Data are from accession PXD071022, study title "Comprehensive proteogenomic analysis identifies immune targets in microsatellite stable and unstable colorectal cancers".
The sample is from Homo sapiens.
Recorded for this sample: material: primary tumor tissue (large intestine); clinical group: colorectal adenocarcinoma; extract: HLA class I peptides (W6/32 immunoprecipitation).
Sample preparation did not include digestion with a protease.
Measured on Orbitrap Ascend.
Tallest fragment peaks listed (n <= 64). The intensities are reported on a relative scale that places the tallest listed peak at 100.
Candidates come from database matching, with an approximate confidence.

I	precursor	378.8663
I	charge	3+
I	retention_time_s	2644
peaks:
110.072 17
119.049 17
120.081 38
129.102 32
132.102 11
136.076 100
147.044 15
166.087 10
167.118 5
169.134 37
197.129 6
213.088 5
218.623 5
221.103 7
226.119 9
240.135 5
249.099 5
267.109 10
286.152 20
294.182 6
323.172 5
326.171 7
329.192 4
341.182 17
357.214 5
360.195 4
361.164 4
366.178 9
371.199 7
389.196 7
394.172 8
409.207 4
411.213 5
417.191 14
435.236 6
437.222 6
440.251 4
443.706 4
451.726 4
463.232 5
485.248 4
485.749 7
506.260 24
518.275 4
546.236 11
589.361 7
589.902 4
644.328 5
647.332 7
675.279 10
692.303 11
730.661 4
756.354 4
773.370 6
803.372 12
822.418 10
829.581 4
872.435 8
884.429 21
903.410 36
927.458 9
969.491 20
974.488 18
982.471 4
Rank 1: REMEEKVTL
ID confidence: very strong
Elemental formula: C47H83N13O17S | Intensity explained: 16% | Cleavages seen: 7 of 8 | Source protein: Serine/threonine-protein kinase Nek9 (NEK9, Q8TD19) | Location: 313-321 | Taxon: Homo sapiens | Observed mass: 1133.577 Da
Labelled peaks: 132.102 is y1; 286.152 is b2; 389.196 is a3; 417.191 is b3; 451.726 is b7^2+; 546.236 is b4; 589.361 is y5; 675.279 is b5; 803.372 is b6; 884.429 is b7-18